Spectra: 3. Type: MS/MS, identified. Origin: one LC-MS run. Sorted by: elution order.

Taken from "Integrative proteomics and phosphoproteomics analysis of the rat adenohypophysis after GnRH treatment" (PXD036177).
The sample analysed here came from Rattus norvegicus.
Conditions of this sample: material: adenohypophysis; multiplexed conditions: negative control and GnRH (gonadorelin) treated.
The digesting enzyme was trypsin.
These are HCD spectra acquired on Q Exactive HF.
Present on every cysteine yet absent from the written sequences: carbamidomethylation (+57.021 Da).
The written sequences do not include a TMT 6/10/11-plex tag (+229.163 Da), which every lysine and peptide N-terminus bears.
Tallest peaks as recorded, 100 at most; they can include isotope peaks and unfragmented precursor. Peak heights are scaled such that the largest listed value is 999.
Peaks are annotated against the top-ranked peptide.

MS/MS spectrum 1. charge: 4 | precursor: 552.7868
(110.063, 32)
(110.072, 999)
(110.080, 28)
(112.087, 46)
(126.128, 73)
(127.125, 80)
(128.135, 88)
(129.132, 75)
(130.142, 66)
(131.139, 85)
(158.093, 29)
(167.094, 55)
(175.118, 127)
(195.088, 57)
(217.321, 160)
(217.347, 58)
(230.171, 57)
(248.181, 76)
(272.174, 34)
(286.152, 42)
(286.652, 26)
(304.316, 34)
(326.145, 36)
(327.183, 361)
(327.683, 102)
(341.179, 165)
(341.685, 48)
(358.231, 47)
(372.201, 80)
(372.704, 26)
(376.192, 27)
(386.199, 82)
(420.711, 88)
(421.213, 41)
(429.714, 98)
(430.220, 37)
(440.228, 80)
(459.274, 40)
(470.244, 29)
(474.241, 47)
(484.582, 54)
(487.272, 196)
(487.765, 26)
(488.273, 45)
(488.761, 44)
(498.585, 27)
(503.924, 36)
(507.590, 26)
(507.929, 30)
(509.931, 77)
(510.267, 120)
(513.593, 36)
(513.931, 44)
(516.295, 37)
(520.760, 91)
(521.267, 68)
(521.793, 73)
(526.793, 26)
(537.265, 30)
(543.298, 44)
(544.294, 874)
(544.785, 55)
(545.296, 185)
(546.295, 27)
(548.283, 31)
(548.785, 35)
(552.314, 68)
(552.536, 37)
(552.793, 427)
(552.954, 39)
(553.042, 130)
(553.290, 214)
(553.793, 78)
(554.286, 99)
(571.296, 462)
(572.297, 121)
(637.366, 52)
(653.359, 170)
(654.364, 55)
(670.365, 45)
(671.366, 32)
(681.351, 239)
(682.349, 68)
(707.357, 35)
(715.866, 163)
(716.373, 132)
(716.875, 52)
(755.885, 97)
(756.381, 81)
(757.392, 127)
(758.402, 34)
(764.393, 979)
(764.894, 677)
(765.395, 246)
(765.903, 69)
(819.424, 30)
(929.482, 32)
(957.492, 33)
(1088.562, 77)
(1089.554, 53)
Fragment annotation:
110.07 → H immonium
112.09 → R-NH3 immonium
126.13 → reporter ion
127.13 → reporter ion
128.14 → reporter ion
129.13 → reporter ion
130.14 → reporter ion
131.14 → reporter ion
158.09 → y1-NH3
167.09 → int. GH-CO
175.12 → y1
195.09 → int. GH
230.17 → tag ion
286.15 → y5(2+)
286.65 → y5(2+)+i
326.15 → int. PNN
341.18 → b5(2+)
358.23 → b2
440.23 → int. PGER
459.27 → a3
474.24 → y4
484.58 → b12(3+)
487.27 → b3
488.27 → int. RPPH
509.93 → y14(3+)
510.27 → y14(3+)+i
513.59 → b13(3+)
513.93 → b13(3+)+i
516.30 → a4
544.29 → b4
544.79 → y10(2+)
545.30 → b4+i
546.30 → b4+2i
548.28 → prec-H2O(4+)
571.30 → y5
572.30 → y5+i
653.36 → a5
654.36 → a5+i
670.37 → y6
671.37 → y6+i
681.35 → b5
682.35 → b5+i
707.36 → y13-NH3(2+)
715.87 → y13(2+)
716.37 → y13(2+)+i
716.88 → y13(2+)+2i
755.89 → y14-NH3(2+)
756.38 → y14-NH3(2+)+i
757.39 → y7
758.40 → y7+i
764.39 → y14(2+)
764.89 → y14(2+)+i
765.40 → y14(2+)+2i
765.90 → y14(2+)+3i
819.42 → b14(2+)
1088.56 → y10
Match: GAEGHPGERPPHSVPNNAR
P(correct): 99%
Modified residues: only the fixed ones; Formula: C90[13C]4H147N32[15N]O29; Neutral mass: 2207.118 Da

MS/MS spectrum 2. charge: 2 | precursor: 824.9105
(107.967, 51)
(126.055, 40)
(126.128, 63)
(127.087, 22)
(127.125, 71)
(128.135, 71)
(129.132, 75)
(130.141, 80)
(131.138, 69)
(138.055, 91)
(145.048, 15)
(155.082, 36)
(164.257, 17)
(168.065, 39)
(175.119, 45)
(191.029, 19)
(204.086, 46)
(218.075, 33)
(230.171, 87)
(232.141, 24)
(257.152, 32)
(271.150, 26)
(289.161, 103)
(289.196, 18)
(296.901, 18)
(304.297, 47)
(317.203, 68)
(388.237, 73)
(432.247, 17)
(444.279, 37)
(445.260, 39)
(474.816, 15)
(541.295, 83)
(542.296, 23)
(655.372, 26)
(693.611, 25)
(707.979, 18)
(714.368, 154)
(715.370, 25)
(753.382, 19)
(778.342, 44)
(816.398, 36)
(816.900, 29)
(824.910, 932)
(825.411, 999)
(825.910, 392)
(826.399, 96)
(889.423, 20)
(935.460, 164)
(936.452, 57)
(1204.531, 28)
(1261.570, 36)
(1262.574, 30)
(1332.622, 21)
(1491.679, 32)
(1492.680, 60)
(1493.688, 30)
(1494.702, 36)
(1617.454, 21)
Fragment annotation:
126.13 → reporter ion
127.09 → int. GP-CO
127.13 → reporter ion
128.14 → reporter ion
129.13 → reporter ion
130.14 → reporter ion
131.14 → reporter ion
155.08 → int. GP
175.12 → y1
230.17 → tag ion
232.14 → y2
271.15 → y3-H2O
289.16 → y3
317.20 → b1
388.24 → b2
445.26 → b3
714.37 → b6
715.37 → b6+i
753.38 → b7-H2O
816.40 → prec-NH3(2+)
816.90 → prec-NH3(2+)+i
824.91 → prec(2+)
825.41 → prec(2+)+i
825.91 → prec(2+)+2i
935.46 → y11
1204.53 → y14
1261.57 → y15
1262.57 → y15+i
1332.62 → y16
Match: SAGPGDGSAGSISSGGR
P(correct): 90%
Modified residues: only the fixed ones; Formula: C62[13C]4H110N21[15N]O27; Neutral mass: 1647.806 Da

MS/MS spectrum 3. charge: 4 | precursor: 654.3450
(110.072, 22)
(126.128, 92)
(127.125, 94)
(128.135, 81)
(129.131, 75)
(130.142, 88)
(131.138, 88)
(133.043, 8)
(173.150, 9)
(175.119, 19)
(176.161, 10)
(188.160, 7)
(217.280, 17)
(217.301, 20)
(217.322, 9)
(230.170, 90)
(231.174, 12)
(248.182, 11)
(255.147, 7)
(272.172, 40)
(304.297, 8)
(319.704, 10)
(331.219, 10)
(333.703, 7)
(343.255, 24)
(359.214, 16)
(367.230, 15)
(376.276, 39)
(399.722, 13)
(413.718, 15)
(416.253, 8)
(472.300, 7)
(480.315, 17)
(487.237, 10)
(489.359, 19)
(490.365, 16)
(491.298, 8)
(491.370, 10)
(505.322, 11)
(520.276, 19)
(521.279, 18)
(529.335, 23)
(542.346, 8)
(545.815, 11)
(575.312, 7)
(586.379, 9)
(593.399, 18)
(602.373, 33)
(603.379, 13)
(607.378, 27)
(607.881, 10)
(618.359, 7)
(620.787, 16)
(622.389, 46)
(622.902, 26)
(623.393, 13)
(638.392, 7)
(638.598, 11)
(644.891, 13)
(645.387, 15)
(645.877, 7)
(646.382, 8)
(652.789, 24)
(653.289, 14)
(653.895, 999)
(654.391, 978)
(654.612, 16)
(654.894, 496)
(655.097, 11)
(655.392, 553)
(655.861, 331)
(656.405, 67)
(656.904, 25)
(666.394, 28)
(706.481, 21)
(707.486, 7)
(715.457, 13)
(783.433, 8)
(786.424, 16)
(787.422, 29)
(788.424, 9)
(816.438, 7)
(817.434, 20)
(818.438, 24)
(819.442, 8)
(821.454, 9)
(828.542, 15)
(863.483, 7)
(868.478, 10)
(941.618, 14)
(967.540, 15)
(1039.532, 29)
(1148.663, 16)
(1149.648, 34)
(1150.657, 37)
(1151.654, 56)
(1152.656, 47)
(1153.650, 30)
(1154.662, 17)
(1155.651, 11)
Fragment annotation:
110.07 → H immonium
126.13 → reporter ion
127.13 → reporter ion
128.14 → reporter ion
129.13 → reporter ion
130.14 → reporter ion
131.14 → reporter ion
133.04 → C(cam) immonium
175.12 → y1
230.17 → tag ion
231.17 → tag ion+i
333.70 → b3(2+)
413.72 → b4(2+)
416.25 → b1
487.24 → b5(2+)
529.34 → b2
607.38 → y9(2+)
607.88 → y9(2+)+i
638.39 → a3
666.39 → b3
821.45 → y13(2+)
Match: WLHCM[Oxidation]TDDPPTTKPLTAR
P(correct): 90%
Modified residues: oxidation on M5; Formula: C109[13C]8H186N28[15N]2O33S2; Neutral mass: 2613.351 Da
Probably mixed in: HLILPEK (2+), giving y1 376.28, b2 480.32, y2 505.32, b3 593.40, y3 602.37, b4 706.48, y4 715.46, y5 828.54